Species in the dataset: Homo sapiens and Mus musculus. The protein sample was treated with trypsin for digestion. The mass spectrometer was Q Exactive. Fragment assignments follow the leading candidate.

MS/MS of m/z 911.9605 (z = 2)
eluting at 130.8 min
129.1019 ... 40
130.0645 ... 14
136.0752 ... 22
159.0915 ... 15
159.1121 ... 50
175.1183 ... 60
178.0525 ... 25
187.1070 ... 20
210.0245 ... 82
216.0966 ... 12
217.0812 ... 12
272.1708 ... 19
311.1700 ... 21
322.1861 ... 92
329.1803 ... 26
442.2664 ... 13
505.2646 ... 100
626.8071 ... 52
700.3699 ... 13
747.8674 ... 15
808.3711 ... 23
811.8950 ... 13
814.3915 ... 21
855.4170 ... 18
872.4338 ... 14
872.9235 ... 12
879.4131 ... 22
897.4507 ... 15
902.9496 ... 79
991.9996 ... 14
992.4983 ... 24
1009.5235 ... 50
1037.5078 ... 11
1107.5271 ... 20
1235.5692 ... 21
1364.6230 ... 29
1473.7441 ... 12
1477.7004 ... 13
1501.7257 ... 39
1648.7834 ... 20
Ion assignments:
* 175.1183 = y1
* 322.1861 = y2
* 1009.5235 = y8
* 505.2646 = y8^2+
* 626.8071 = y10^2+
* 747.8674 = y12^2+
* 811.8950 = y13^2+
* 855.4170 = y14^2+
* 329.1803 = b3
* 442.2664 = b4
* 814.3915 = b7
* 1501.7257 = b13
* 1648.7834 = b14
* 808.3711 = y6-17
* 879.4131 = y7-17
* 992.4983 = y8-17
* 1107.5271 = y9-17
* 1235.5692 = y10-17
* 1364.6230 = y11-17
* 1477.7004 = y12-17
* 311.1700 = b3-18
* 902.9496 = precursor-18^2+
* 216.0966 = SQ internal
Matches:
- ISQLEQDLASMREFR, 99%
Molecular formula: C77H127N23O26S
Mass error: +1.2 ppm
Intensity explained: 67%
Bonds covered: 8 of 14
Protein match: Sperm-associated antigen 5 (SPAG5, Q96R06)
Residues: 596-610
Species: Homo sapiens
Neutral mass: 1821.906 Da
Residues the ladder does not order: Q6-D7, L8-E13